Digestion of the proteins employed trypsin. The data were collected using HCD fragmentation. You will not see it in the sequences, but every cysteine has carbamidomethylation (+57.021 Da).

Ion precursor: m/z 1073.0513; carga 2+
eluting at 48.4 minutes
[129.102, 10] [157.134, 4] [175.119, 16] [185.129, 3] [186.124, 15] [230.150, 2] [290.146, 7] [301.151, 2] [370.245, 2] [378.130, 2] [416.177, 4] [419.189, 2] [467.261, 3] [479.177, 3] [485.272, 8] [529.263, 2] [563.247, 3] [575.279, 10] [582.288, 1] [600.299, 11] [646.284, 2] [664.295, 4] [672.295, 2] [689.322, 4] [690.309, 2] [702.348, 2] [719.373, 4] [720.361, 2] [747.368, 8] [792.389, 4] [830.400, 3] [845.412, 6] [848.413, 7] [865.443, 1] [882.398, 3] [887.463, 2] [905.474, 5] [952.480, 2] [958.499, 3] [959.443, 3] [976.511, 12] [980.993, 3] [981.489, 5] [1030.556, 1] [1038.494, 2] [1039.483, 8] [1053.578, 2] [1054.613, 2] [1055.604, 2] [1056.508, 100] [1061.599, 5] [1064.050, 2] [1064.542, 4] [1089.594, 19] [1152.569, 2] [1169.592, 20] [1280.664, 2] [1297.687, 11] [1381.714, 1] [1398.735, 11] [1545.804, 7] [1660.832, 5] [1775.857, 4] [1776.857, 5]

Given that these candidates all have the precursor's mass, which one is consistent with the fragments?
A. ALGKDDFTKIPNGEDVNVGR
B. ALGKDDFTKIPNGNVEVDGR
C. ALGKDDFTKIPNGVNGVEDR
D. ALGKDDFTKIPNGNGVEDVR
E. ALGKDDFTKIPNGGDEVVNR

Choice C (ALGKDDFTKIPNGVNGVEDR). Matching b and y ions: 20 for A, 21 for B, 23 for C, 20 for D and 20 for E.

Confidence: almost certain, 99%
Fragment matches: 157.134 = a2, 175.119 = y1, 185.129 = b2, 186.124 = internal GK, 230.150 = internal TK, 290.146 = y2, 301.151 = internal GKD, 370.245 = b4, 378.130 = internal DDF, 416.177 = internal GKDD, 419.189 = y3, 467.261 = b5-H2O, 479.177 = internal DDFT, 485.272 = b5, 575.279 = y5, 582.288 = b6-H2O, 600.299 = b6, 672.295 = y6-NH3, 689.322 = y6, 719.373 = a7, 747.368 = b7, 830.400 = b8-H2O, 845.412 = y8, 848.413 = b8, 952.480 = y17²⁺, 958.499 = b9-H2O, 976.511 = b9, 980.993 = y18²⁺, 981.489 = y18²⁺ 13C, 1038.494 = y10-H2O, 1039.483 = y10-NH3, 1056.508 = y10, 1061.599 = a10, 1064.050 = p-H2O²⁺, 1064.542 = p-NH3²⁺, 1089.594 = b10, 1152.569 = y11-NH3, 1169.592 = y11, 1280.664 = y12-NH3, 1297.687 = y12, 1381.714 = y13-NH3, 1398.735 = y13, 1545.804 = y14, 1660.832 = y15, 1775.857 = y16, 1776.857 = y16 13C